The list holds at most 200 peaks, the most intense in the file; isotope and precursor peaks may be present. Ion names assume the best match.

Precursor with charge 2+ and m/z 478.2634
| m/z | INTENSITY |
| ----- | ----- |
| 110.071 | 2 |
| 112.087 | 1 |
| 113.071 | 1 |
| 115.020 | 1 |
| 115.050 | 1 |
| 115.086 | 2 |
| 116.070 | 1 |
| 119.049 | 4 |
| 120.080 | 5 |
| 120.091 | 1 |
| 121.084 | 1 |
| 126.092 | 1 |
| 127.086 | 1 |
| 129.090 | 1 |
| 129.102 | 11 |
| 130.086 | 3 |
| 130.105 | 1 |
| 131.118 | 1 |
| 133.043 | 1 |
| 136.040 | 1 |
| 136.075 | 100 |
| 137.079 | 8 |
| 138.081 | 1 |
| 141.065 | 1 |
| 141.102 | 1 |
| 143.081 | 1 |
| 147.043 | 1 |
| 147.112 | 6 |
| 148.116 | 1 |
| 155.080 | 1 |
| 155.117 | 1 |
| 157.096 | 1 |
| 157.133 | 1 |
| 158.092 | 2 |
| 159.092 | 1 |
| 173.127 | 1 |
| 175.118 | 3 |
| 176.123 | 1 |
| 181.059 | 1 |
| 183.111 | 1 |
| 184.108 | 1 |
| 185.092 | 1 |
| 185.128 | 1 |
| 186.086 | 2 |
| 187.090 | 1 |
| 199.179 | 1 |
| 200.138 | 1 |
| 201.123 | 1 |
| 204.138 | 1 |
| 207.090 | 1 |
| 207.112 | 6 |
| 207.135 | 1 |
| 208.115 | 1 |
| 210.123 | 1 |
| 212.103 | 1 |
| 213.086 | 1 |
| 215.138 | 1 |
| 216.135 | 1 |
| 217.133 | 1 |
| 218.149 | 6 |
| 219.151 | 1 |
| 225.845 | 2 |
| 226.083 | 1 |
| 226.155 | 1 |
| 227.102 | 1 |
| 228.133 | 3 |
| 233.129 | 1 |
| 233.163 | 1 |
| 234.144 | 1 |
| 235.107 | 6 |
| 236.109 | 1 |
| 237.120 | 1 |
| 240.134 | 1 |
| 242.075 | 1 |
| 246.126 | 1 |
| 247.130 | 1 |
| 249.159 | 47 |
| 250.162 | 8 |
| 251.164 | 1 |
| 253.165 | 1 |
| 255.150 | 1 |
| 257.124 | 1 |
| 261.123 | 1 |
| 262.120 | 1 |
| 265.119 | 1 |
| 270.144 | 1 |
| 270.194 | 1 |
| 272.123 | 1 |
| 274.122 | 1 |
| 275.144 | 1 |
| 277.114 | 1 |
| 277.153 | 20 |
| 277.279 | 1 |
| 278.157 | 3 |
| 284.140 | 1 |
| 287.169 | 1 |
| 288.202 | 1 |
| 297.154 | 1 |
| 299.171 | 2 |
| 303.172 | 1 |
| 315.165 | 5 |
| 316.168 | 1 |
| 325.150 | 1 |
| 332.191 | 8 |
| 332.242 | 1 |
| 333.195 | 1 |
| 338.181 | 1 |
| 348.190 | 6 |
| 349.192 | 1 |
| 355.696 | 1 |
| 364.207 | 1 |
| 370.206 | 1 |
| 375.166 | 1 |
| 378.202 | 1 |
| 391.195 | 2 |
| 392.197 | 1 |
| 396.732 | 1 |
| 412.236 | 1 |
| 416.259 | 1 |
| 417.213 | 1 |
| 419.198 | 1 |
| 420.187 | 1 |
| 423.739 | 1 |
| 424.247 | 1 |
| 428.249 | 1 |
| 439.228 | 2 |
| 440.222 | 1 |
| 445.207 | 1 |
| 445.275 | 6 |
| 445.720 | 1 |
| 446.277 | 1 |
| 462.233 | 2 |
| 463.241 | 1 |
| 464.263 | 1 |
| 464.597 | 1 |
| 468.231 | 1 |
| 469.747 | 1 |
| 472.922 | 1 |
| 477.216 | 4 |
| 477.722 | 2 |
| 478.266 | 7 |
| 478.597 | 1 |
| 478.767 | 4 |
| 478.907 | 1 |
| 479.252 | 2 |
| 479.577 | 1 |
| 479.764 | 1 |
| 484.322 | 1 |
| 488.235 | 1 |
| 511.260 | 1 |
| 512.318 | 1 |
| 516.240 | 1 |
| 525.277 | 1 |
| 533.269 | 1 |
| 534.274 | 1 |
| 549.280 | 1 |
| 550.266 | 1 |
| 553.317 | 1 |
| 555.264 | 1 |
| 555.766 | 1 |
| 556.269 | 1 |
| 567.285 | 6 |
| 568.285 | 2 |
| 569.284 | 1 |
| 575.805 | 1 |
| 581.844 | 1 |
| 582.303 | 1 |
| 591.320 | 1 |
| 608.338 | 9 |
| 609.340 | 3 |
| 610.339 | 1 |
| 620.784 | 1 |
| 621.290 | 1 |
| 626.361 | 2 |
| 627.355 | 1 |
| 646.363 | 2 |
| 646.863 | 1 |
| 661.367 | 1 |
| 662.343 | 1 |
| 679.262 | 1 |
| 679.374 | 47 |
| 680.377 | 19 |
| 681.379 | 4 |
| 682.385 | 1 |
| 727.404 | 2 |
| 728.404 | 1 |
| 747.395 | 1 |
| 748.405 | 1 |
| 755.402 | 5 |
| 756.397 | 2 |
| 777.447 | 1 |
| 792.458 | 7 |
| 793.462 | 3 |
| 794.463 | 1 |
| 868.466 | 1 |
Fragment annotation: 147.112 (y1 +K); 218.149 (y2 +A); 332.191 (y3 +N); 445.275 (y4 +I); 608.338 (y5 +Y); 679.374 (y6 +A); 792.458 (y7 +L); 396.732 (y7^2); 277.153 (b2 +YL); 348.190 (b3 +A); 129.102 (y1-18); 130.086 (y1-17); 200.138 (y2-18); 201.123 (y2-17); 315.165 (y3-17); 428.249 (y4-17); 662.343 (y6-17); 249.159 (a2); 469.747 (p-17^2); 478.266 (p^2); 157.133 (internal-LA-28); 158.092 (internal-NA-28); 185.128 (internal-LA); 186.086 (internal-NA); 207.112 (internal-AY-28); 228.133 (internal-IN); 235.107 (internal-AY); 299.171 (internal-INA); 391.195 (internal-YIN); 462.233 (internal-AYIN); 136.075 (immonium Y); 130.105 (y1-18 isotope); 137.079 (immonium Y isotope); 138.081 (immonium Y 2nd isotope); 148.116 (y1 isotope); 187.090 (internal-NA isotope); 208.115 (internal-AY-28 isotope); 219.151 (y2 isotope); 236.109 (internal-AY isotope); 250.162 (a2 isotope); 251.164 (a2 2nd isotope); 278.157 (b2 isotope); 316.168 (y3-17 isotope); 333.195 (y3 isotope); 349.192 (b3 isotope); 392.197 (internal-YIN isotope); 446.277 (y4 isotope); 463.241 (internal-AYIN isotope); 478.767 (p^2 isotope); 609.340 (y5 isotope); 610.339 (y5 2nd isotope); 680.377 (y6 isotope); 681.379 (y6 2nd isotope); 682.385 (y6 3rd isotope); 793.462 (y7 isotope); 794.463 (y7 2nd isotope)
First choice: YLAYINAK
Estimated confidence: 99%
PTMs: none; Chemical formula: C46H70N10O12; Precursor mass error: -5.5 ppm; Share of listed intensity explained: 77%; Cleavages seen: 7 of 7; Source protein: SWI/SNF-related matrix-associated actin-dependent regulator of chromatin subfamily E member 1 (SMARCE1, Q969G3); Protein's organism: Homo sapiens; Neutral mass: 954.512 Da; Peptide ends: one end was not made by the enzyme; Residues whose order the peaks leave open: none

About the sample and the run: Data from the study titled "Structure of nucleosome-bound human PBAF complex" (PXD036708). This one is from Homo sapiens. Protein cleavage by trypsin. Tandem mass spectra were obtained on Q Exactive by means of HCD fragmentation.